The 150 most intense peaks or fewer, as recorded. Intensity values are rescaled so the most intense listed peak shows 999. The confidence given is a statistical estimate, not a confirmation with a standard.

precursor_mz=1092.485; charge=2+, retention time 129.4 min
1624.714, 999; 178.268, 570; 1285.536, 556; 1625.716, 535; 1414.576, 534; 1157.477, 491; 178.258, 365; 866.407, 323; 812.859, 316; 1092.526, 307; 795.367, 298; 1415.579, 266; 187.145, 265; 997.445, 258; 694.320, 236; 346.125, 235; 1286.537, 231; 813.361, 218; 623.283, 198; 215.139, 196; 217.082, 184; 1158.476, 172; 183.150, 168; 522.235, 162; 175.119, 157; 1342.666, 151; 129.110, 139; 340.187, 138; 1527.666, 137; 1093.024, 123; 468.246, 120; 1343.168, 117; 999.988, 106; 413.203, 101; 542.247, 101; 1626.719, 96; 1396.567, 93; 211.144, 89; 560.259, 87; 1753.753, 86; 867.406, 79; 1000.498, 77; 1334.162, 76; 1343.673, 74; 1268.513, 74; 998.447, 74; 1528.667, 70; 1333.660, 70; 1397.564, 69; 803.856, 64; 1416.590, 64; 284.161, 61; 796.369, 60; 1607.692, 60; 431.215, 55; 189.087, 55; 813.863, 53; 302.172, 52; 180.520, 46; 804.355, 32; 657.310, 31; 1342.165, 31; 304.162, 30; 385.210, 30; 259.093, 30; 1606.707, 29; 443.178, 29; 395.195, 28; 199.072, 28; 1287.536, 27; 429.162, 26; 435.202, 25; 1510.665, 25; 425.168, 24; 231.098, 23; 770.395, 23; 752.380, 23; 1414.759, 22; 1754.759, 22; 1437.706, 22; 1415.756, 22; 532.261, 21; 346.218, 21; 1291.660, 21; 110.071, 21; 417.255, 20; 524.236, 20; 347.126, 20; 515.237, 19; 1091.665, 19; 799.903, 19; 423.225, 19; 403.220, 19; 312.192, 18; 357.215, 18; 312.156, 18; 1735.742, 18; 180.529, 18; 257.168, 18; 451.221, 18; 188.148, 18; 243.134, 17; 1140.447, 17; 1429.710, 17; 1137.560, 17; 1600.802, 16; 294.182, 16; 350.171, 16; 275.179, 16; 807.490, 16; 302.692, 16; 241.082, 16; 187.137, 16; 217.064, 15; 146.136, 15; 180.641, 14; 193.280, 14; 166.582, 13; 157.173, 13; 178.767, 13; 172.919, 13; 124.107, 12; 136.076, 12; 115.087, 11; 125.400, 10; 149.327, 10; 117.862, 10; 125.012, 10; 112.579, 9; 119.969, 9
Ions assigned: 175.119 = y1 +R, 304.162 = y2 +E, 435.202 = y3 +M, 522.235 = y4 +S, 623.283 = y5 +T, 694.320 = y6 +A, 795.367 = y7 +T, 866.407 = y8 +A, 997.445 = y9 +M, 1157.477 = y10 +C(+57.02), 1285.536 = y11 +Q, 1414.576 = y12 +E, 1527.666 = y13 +I, 1624.714 = y14 +P, 812.859 = y14++, 1753.753 = y15 +E, 215.139 = b2 +TL, 302.172 = b3 +S, 431.215 = b4 +E, 560.259 = b5 +E, 657.310 = b6 +P, 770.395 = b7 +I, 1140.447 = y10-NH3, 1268.513 = y11-NH3, 1396.567 = y12-H2O, 1606.707 = y14-H2O, 1607.692 = y14-NH3, 803.856 = y14-H2O++, 1735.742 = y15-H2O, 284.161 = b3-H2O, 413.203 = b4-H2O, 542.247 = b5-H2O, 752.380 = b7-H2O, 187.145 = a2, 403.220 = a4, 532.261 = a5, 183.150 = PI-CO internal, 189.087 = TS internal, 199.072 = SE-H2O internal, 211.144 = PI internal, 217.082 = SE internal, 231.098 = EE-CO internal, 241.082 = EE-H2O internal, 243.134 = IE internal, 259.093 = EE internal, 340.187 = EPI internal, 346.125 = SEE internal, 443.178 = SEEP internal, 468.246 = PIEQ internal, 188.148 = a2 isotope, 347.126 = SEE internal isotope, 796.369 = y7 isotope, 804.355 = y14-H2O++ isotope, 813.361 = y14++ isotope, 813.863 = y14++ 2nd isotope, 867.406 = y8 isotope, 998.447 = y9 isotope, 1158.476 = y10 isotope, 1286.537 = y11 isotope, 1287.536 = y11 2nd isotope, 1397.564 = y12-H2O isotope, 1415.579 = y12 isotope, 1416.590 = y12 2nd isotope, 1528.667 = y13 isotope, 1625.716 = y14 isotope, 1626.719 = y14 2nd isotope, 1754.759 = y15 isotope
Top hit: TLSEEPIEQC(+57.02)MATATSMER
Confidence: 99%
Formula: C87H146N24O35S3
Calculated mass: 2182.9545 Da
Matched intensity: 75%
Bonds covered: 17 of 18
Protein match: Probable transcriptional regulator protein, MarR family (RHE_CH02389, Q2K7L7)
Location: 124-142
Taxon: Rhizobium etli
Residues the ladder does not order: T1-L2

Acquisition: This one is from Rhizobium etli CFN 42. Sample conditions: strain: CFN42; material: free-living cells; setting: free-living culture; time: 6 h growth; medium: minimal medium with ammonium chloride and succinate. enzyme=trypsin. Peptides were fragmented with HCD and the spectra were recorded on LTQ.